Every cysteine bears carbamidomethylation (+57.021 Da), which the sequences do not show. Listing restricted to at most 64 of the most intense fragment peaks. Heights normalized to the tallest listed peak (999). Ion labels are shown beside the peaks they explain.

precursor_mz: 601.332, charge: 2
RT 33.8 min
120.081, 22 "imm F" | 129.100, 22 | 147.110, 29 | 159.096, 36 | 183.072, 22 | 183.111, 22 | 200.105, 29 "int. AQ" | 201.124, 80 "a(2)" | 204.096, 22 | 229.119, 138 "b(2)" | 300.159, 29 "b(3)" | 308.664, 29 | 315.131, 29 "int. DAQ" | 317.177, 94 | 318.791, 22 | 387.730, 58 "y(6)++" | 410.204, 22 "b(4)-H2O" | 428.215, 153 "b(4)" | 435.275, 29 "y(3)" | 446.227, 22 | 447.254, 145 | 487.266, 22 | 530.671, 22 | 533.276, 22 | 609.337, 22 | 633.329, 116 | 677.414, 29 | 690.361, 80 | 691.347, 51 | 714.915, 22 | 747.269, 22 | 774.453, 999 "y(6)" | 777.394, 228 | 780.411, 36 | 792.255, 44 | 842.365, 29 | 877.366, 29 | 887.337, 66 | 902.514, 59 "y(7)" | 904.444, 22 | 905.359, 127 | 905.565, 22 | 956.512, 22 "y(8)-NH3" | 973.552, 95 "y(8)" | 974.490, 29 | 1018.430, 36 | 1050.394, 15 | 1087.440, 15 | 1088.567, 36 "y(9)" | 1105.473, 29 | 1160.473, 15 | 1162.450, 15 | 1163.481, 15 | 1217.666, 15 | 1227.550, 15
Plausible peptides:
- LDAQPELFIR | 99%
Calculated monoisotopic mass: 1200.6503 Da | Backbone bonds with an ion: 5 of 9 | Residues the ladder does not order: P5-L7, F8-R10

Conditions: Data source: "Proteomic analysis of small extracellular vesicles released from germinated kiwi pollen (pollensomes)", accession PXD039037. The sample is from Actinidia chinensis. Digest: trypsin. Which instrument? TripleTOF 6600.